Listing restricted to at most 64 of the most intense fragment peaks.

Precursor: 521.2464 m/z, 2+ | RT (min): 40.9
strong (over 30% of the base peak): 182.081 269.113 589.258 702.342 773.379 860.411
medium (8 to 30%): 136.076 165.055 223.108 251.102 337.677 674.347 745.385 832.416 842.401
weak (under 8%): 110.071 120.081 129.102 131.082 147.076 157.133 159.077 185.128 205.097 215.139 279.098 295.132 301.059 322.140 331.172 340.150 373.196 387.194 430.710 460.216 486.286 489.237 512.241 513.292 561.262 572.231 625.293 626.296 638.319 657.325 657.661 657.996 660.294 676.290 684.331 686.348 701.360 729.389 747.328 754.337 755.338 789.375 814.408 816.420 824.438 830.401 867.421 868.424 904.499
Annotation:
b7 773.38
y1 182.08
y2 269.11
b8 860.41
b6 702.34
b5 589.26
a7 745.39
imm(Y) 136.08
b8-H2O 842.40
a8 832.42
a6 674.35
y2-H2O 251.10
y3-H2O 322.14
parent-H2O(2+) 512.24
AS internal 159.08
a5 561.26
a2 147.08
AS-CO internal 131.08
y3 340.15
b3 331.17
b4 460.22
b8(2+) 430.71
y7 867.42
b5(2+) 295.13
b6-H2O 684.33
IA-CO internal 157.13
b5-NH3 572.23
b7(2+) 387.19
IA internal 185.13
Suggested sequence: SSREEIASY [high, 99%]
Modifications: none
Molecular formula: C43H68N12O18
Calculated mass: 1040.4775 Da
Bond coverage: 7 of 8
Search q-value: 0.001
Measured neutral mass: 1040.478 Da
Residues whose order the peaks leave open: none

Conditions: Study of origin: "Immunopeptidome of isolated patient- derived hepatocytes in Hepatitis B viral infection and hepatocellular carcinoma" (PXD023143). The sample was sourced from Homo sapiens. Recorded for this sample: extract: HLA-I bound peptides (immunoprecipitation). These peptides were analyzed without prior protease digestion. The mass spectrometer used was Orbitrap Fusion Lumos, with HCD as the fragmentation method.